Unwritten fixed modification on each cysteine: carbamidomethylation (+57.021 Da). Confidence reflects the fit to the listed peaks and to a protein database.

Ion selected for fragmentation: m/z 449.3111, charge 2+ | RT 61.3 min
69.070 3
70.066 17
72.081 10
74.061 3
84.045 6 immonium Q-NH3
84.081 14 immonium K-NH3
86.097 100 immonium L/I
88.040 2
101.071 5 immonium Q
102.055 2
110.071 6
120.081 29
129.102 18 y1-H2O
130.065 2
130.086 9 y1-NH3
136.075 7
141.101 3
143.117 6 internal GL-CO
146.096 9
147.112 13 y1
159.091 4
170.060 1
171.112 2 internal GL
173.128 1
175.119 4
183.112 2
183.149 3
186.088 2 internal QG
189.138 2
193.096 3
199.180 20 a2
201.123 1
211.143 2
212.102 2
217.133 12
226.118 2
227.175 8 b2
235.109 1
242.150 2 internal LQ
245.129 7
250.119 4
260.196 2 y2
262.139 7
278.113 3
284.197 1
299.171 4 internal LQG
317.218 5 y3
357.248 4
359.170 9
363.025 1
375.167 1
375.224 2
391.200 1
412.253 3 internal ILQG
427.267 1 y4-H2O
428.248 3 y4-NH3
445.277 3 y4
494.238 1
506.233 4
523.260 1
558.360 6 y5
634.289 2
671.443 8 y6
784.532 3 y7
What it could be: {"ILILQGLK": "secure"}
Formula: C43H80N10O10
Theoretical neutral mass: 896.6059 Da
Bonds covered: 7 of 7
Taxon: Homo sapiens
Stretches of unproven order: none

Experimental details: Source organism: Homo sapiens. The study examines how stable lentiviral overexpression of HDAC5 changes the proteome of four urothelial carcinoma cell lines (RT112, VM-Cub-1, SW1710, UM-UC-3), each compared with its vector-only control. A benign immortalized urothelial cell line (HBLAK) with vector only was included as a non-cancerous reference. Sample details: strain: SW1710; material: cultured cells; genotype: HDAC5 overexpression (lentiviral); health: urothelial carcinoma; medium: DMEM GlutaMAX with 10% fetal calf serum. Proteins were subjected to digestion with trypsin. The fragmentation method was HCD, and the measurements were made on Q Exactive.